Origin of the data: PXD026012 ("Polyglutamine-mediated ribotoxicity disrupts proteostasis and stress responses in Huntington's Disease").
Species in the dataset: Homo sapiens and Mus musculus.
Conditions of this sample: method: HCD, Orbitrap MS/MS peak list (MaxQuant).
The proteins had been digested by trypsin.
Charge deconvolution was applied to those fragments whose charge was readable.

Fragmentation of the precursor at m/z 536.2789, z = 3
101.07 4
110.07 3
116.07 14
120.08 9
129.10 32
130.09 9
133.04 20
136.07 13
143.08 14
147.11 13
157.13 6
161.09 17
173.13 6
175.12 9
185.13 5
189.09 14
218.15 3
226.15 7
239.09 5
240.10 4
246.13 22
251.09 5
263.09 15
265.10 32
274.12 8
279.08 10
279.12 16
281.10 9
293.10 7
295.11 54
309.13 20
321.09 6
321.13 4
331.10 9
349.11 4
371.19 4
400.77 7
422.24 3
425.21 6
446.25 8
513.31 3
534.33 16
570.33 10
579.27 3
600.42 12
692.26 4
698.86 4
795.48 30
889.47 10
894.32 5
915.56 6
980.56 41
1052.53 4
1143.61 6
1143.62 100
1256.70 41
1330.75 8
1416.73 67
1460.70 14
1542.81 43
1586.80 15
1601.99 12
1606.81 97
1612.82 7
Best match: RM[+15.9949]GESDDSILRLAK (0.90)
Modified residues: oxidation on M2 | Cleavages seen: 6 of 13 | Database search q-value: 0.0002 | Precursor neutral mass: 1605.815 Da
Peak assignments: 129.10 y1-18 | 130.09 y1-17 | 147.11 y1 | 218.15 y2 | 400.77 y7^2+ | 600.42 y5 | 692.26 b6 | 894.32 b8 | 915.56 y8 | 1460.70 b13 | 1606.81 p